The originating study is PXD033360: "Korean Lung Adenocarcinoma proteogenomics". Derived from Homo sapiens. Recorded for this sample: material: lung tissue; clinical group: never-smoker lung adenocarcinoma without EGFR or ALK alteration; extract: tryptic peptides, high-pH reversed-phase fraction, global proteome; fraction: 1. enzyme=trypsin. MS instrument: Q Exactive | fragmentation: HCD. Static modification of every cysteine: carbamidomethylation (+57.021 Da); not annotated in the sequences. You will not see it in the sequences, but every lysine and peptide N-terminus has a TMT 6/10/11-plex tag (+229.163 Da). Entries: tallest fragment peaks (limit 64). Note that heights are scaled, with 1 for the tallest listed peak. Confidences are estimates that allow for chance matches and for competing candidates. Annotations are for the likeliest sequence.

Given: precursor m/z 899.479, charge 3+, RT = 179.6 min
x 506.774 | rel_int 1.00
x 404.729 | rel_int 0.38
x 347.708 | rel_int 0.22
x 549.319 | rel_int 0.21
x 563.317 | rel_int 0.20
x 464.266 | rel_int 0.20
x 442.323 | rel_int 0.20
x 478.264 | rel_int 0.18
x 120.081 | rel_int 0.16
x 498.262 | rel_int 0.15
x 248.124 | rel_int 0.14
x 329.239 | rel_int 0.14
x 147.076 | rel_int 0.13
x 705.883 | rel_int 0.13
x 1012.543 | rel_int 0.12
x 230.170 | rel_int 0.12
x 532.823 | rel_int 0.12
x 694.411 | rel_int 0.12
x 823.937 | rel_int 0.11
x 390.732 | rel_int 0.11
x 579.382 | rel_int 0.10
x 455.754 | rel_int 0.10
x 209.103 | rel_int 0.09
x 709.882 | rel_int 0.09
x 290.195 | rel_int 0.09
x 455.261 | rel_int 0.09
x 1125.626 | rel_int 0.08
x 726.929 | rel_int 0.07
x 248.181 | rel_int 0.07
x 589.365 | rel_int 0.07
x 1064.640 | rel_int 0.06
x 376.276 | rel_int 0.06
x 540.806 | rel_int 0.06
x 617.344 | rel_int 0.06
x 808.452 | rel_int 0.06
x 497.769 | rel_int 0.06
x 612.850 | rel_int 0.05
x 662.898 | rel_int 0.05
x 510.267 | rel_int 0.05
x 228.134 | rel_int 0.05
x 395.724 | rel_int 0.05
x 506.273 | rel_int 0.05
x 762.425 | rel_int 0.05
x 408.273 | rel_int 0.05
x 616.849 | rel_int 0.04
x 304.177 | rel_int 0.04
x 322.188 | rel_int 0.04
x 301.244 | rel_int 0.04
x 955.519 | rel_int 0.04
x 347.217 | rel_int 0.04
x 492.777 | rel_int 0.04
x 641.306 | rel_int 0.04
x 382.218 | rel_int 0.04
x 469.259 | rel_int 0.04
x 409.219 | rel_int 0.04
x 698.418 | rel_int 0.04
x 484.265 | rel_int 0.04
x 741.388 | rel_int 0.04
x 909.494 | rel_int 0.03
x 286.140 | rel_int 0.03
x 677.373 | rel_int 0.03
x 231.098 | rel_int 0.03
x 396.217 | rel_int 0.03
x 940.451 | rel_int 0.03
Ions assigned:
147.076  y1
248.124  y2
741.388  y7
329.239  b1
442.323  b2
579.382  b3
290.195  b3^2+
694.411  b4
347.708  b4^2+
808.452  b5
404.729  b5^2+
955.519  b6
478.264  b6^2+
1012.543  b7
506.774  b7^2+
1125.626  b8
563.317  b8^2+
612.850  b9^2+
677.373  b10^2+
705.883  b11^2+
762.425  b12^2+
231.098  y2-NH3
395.724  b5-H2O^2+
396.217  b5-NH3^2+
469.259  b6-H2O^2+
497.769  b7-H2O^2+
498.262  b7-NH3^2+
301.244  a1
209.103  int. HA
286.140  int. VEG
322.188  int. HAI
409.219  int. TVHA
120.081  imm F
230.170  tag ion
Candidate: VIHDNFGIVEGLMTTVHAITATQ (0.99)
Modified residues: only the fixed ones
Formula: C117[13C]4H195N30[15N]O36S
Source protein: Glyceraldehyde-3-phosphate dehydrogenase (GAPDH, P04406)
Residues: 163-185
Precursor neutral mass: 2695.415 Da
Cleavage: one end was not made by the enzyme